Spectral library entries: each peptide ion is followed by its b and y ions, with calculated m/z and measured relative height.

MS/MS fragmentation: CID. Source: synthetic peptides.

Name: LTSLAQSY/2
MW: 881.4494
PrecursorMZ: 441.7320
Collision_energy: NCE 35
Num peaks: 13
182.081 6 y1
215.139 59 b2
269.113 15 y2
302.171 1 b3
397.172 75 y3
415.255 100 b4
468.209 30 y4
486.292 19 b5
581.293 4 y5
614.351 14 b6
668.325 65 y6
701.383 4 b7
769.373 6 y7

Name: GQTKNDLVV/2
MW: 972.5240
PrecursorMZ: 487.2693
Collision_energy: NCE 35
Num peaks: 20
186.087 2 b2
208.119 1 b4^2
217.155 6 y2
265.140 1 b5^2
287.135 1 b3
330.239 1 y3
344.205 1 y6^2
379.196 6 b7^2
394.729 1 y7^2
415.230 17 b4
428.730 100 b8^2
445.266 1 y4
458.759 1 y8^2
529.273 1 b5
559.309 1 y5
644.300 1 b6
687.404 1 y6
757.384 20 b7
788.451 5 y7
856.452 17 b8

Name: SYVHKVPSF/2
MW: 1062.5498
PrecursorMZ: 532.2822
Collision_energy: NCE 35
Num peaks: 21
166.086 3 y1
244.119 1 b4^2
251.103 24 b2
253.118 8 y2
289.171 1 y5^2
308.166 1 b5^2
350.171 53 y3
357.700 26 y6^2
406.227 3 b7^2
407.235 62 y7^2
449.239 26 y4
449.743 26 b8^2
487.230 14 b4
488.766 7 y8^2
577.334 23 y5
615.325 10 b5
714.393 100 y6
811.446 3 b7
813.462 13 y7
898.478 2 b8
976.525 1 y8

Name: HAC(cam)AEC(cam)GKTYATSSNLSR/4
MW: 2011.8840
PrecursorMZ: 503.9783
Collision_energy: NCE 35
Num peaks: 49
175.119 6 y1
185.071 1 b3^2
188.121 1 y3^2
209.103 1 b2
245.143 4 y4^2
262.151 19 y2
285.110 5 b5^2
288.659 5 y5^2
305.458 1 b8^3
332.175 10 y6^2
339.141 2 b9^3
369.134 5 b3
375.235 22 y3
382.698 12 y7^2
393.495 2 b10^3
393.637 2 b7^2
409.882 6 y11^3
417.174 7 b11^3
418.217 10 y8^2
428.890 3 y12^3
440.171 20 b4
450.857 28 b12^3
457.684 8 b8^2
479.868 19 b13^3
482.233 35 y13^3
489.278 100 y4
508.208 2 b9^2
550.273 6 y10^2
569.214 10 b5
576.310 23 y5
584.587 37 b16^3
589.740 11 b10^2
613.598 6 b17^3
614.320 9 y11^2
625.258 25 b11^2
663.342 20 y6
675.782 20 b12^2
719.298 18 b13^2
722.846 3 y13^2
729.244 6 b6
764.390 7 y7
786.266 1 b7
787.367 1 y14^2
819.835 12 b15^2
835.427 1 y8
876.377 1 b16^2
914.361 1 b8
919.893 1 b17^2
1099.538 1 y10

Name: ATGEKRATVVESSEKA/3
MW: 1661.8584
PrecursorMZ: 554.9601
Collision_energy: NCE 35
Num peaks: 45
173.092 3 b2
174.100 1 y3^2
218.150 6 y2
230.114 1 b3
244.129 1 b5^2
261.132 1 y5^2
322.180 1 b6^2
347.193 1 y3
357.698 1 b7^2
359.156 4 b4
375.187 2 y7^2
408.222 4 b8^2
424.722 1 y8^2
434.225 3 y4
457.756 11 b9^2
475.245 1 y9^2
487.251 1 b5
507.291 18 b10^2
510.764 3 y10^2
521.257 17 y5
571.812 14 b11^2
588.815 4 y11^2
615.328 11 b12^2
643.352 4 b6
650.299 32 y6
652.862 25 y12^2
658.844 13 b13^2
714.389 56 b7
717.383 5 y13^2
723.365 100 b14^2
745.894 73 y14^2
749.368 14 y7
787.413 15 b15^2
796.418 6 y15^2
815.437 1 b8
848.436 4 y8
914.505 5 b9
949.484 1 y9
1013.574 3 b10
1020.521 1 y10
1142.616 1 b11
1176.622 1 y11
1229.648 1 b12
1316.680 1 b13
1445.723 1 b14

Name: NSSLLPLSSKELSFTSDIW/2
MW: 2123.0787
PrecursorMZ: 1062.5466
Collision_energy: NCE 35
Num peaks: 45
318.181 2 y2
402.198 5 b4
433.208 2 y3
514.293 2 b10^2
515.282 22 b5
520.240 7 y4
612.335 2 b6
613.309 3 y10^2
621.288 10 y5
635.356 1 b12^2
678.872 1 b13^2
700.341 1 y12^2
725.419 6 b7
752.406 4 b14^2
768.356 8 y6
802.930 12 b15^2
805.409 5 y14^2
812.451 6 b8
846.446 5 b16^2
855.388 10 y7
861.951 5 y15^2
899.483 4 b9
903.960 100 b17^2
918.493 1 y16^2
960.502 79 b18^2
968.472 6 y8
1005.525 4 y18^2
1027.578 8 b10
1097.515 1 y9
1156.621 9 b11
1225.610 12 y10
1269.705 43 b12
1312.642 7 y11
1356.737 21 b13
1399.674 13 y12
1503.805 27 b14
1512.758 1 y13
1604.853 12 b15
1609.811 68 y14
1691.885 4 b16
1722.895 6 y15
1806.912 7 b17
1835.979 1 y16
1919.996 1 b18
1923.011 1 y17

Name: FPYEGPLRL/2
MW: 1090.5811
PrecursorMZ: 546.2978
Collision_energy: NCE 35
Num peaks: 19
245.128 12 b2
278.184 1 y5^2
288.203 3 y2
342.706 1 y6^2
401.287 1 y3
408.192 9 b3
424.237 11 y7^2
472.764 100 y8^2
480.751 20 b8^2
498.340 12 y4
537.234 32 b4
555.361 57 y5
594.256 3 b5
684.404 31 y6
691.309 1 b6
804.393 1 b7
847.467 45 y7
944.520 5 y8
960.494 1 b8

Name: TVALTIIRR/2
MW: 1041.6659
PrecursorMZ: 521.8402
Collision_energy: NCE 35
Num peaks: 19
175.119 69 y1
201.123 51 b2
272.160 63 b3
279.198 2 y4^2
329.722 10 y5^2
331.220 8 y2
385.245 6 b4
386.264 24 y6^2
421.782 89 y7^2
444.304 29 y3
471.316 16 y8^2
486.292 9 b5
557.388 21 y4
599.376 8 b6
658.436 49 y5
712.460 2 b7
771.520 13 y6
842.557 24 y7
868.561 100 b8

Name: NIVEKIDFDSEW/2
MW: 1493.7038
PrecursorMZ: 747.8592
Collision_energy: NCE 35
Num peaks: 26
228.134 15 b2
327.203 18 b3
334.140 9 y2
349.216 1 b6^2
421.172 14 y3
456.245 11 b4
480.263 2 b8^2
520.240 1 y8^2
536.199 30 y4
581.293 4 b10^2
584.340 11 b5
634.296 17 y10^2
645.814 33 b11^2
683.267 44 y5
690.838 4 y11^2
697.424 53 b6
798.294 25 y6
812.451 49 b7
911.378 15 y7
959.520 75 b8
1039.473 25 y8
1074.547 38 b9
1161.579 26 b10
1168.516 45 y9
1267.584 100 y10
1290.621 97 b11

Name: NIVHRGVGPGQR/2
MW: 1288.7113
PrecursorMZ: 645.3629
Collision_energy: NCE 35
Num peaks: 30
228.134 18 b2
303.178 4 y2
307.174 2 y6^2
327.203 15 b3
339.196 3 b6^2
360.199 4 y3
413.736 9 y8^2
417.241 10 b8^2
457.252 32 y4
464.262 23 b4
465.767 13 b9^2
482.265 21 y9^2
494.278 4 b10^2
514.273 68 y5
531.799 27 y10^2
558.307 29 b11^2
588.341 27 y11^2
613.342 54 y6
620.363 52 b5
670.363 100 y7
677.384 12 b6
776.453 38 b7
826.464 7 y8
833.474 28 b8
930.527 6 b9
963.523 14 y9
987.548 10 b10
1062.592 20 y10
1115.607 54 b11
1175.676 2 y11

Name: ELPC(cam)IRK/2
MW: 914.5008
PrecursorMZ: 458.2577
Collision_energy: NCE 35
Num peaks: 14
147.113 1 y1
243.134 5 b2
288.668 1 y4^2
303.214 3 y2
337.194 100 y5^2
340.187 1 b3
393.736 17 y6^2
416.298 3 y3
500.217 1 b4
576.329 5 y4
613.301 1 b5
673.381 42 y5
769.403 3 b6
786.465 1 y6